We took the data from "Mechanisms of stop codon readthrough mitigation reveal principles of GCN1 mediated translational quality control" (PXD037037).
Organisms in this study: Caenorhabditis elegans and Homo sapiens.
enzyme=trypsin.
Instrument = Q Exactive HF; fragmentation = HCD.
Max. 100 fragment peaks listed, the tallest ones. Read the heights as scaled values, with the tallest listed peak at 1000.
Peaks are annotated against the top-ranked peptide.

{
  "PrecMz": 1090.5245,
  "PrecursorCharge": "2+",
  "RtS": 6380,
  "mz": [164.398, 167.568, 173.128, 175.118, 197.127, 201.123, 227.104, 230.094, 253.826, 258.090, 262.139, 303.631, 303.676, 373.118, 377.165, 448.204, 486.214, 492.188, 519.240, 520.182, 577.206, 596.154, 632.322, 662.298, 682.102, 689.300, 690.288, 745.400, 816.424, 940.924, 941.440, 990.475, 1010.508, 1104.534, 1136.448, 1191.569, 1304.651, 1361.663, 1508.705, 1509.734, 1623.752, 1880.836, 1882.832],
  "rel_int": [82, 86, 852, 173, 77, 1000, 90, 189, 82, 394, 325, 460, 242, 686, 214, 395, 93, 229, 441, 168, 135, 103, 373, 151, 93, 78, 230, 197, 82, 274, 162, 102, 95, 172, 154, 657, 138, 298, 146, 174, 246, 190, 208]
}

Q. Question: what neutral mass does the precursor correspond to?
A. 2179.034 Da; that is (m/z − 1.00728) times 2.

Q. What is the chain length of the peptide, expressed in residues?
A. Length: 20 residues.

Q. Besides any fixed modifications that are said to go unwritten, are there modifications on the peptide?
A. Yes, modified as follows: carbamidomethylation on C5.

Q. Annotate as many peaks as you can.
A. 173.128 -> a2 | 197.127 -> internal VP | 201.123 -> b2 | 230.094 -> internal PC[Carbamidomethyl]-CO | 258.090 -> internal PC[Carbamidomethyl] | 262.139 -> y2 | 373.118 -> internal PC[Carbamidomethyl]D | 377.165 -> y3 | 448.204 -> y4 | 519.240 -> y5 | 520.182 -> internal PC[Carbamidomethyl]DF | 577.206 -> internal PC[Carbamidomethyl]DFG | 632.322 -> y6 | 690.288 -> internal PC[Carbamidomethyl]DFGL | 745.400 -> y7 | 940.924 -> y17^2+ | 990.475 -> y18^2+ | 1104.534 -> y10 | 1191.569 -> y11 | 1304.651 -> y12 | 1361.663 -> y13 | 1623.752 -> y15 | 1880.836 -> y17

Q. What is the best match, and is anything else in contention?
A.
  TVVPC[Carbamidomethyl]DFGLSTEEILAADDK: 99%

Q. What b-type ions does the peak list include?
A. b2.

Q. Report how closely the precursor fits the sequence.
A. Error -0.5 ppm vs. calculated m/z 1090.5250.